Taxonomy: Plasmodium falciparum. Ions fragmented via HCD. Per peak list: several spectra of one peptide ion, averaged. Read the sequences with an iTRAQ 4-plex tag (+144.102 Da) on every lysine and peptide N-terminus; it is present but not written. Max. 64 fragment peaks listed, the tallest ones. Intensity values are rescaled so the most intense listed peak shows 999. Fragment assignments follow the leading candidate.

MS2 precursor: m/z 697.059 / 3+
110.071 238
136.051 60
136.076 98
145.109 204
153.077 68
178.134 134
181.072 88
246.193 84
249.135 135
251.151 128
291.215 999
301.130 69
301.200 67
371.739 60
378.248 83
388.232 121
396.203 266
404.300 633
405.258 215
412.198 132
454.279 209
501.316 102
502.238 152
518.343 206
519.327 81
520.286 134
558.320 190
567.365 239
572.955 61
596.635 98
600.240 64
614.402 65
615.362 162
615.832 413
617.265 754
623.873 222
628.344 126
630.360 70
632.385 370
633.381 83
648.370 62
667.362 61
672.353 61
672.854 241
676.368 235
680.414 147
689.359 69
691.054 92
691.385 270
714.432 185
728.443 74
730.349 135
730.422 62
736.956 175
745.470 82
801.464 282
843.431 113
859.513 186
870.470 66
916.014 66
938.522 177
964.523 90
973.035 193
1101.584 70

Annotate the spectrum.
y1 at 291.22, y2 at 404.30, y3 at 518.34, y4 at 632.39, y5 at 745.47, y6 at 859.51, y8 2+ at 623.87, y9 2+ at 680.41, y10 2+ at 736.96, y13 2+ at 916.01, b3 at 502.24, b4 at 617.27, b5 at 730.35, b6 at 843.43, b7 2+ at 558.32, b8 2+ at 615.83, b9 2+ at 672.85, y3-NH3 at 501.32, y4-NH3 at 615.36, y5-NH3 at 728.44, b4-NH3 at 600.24, p-H2O 3+ at 691.05, p-NH3 3+ at 691.39, KD internal at 388.23, DILK internal at 614.40, cleaved tag at 145.11, y4 13C at 633.38

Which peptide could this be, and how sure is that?
NNEDILKDNINNLK
Assignment confidence: near certain

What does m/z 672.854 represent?
The signal at m/z 672.854 is annotated b9 2+: the first 9 residues (NNEDILKDN), charge 2+.